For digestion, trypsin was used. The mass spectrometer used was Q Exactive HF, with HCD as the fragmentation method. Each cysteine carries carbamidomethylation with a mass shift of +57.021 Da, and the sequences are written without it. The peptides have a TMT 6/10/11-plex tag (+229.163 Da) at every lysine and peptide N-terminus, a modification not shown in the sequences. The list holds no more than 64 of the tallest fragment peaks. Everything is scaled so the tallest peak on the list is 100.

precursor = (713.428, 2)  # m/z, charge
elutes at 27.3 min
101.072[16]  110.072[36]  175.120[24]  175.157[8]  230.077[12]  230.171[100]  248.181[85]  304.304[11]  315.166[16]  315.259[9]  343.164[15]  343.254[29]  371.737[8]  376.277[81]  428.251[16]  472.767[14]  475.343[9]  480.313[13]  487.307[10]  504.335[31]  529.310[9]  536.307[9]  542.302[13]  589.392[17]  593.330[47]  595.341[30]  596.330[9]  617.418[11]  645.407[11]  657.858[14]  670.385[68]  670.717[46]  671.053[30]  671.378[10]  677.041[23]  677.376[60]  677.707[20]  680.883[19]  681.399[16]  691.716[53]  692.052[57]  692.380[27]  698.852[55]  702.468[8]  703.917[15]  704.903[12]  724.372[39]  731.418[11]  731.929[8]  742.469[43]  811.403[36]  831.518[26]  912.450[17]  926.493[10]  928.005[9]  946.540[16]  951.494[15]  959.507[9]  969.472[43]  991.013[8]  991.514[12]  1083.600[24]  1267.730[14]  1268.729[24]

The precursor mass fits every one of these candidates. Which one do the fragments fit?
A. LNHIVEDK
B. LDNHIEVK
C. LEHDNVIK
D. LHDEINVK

D, i.e. LHDEINVK.

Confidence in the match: 99%
Fragment assignments: imm H = 110.072, tag ion = 230.171, a1 = 315.259, b1 = 343.254, y1 = 376.277, y2 = 475.343, b2 = 480.313, y7 2+ = 542.302, y3 = 589.392, b3 = 595.341, y4 = 702.468, parent-NH3 2+ = 704.903, b4 = 724.372, y5 = 831.518, y6 = 946.540, b6 = 951.494, y7 = 1083.600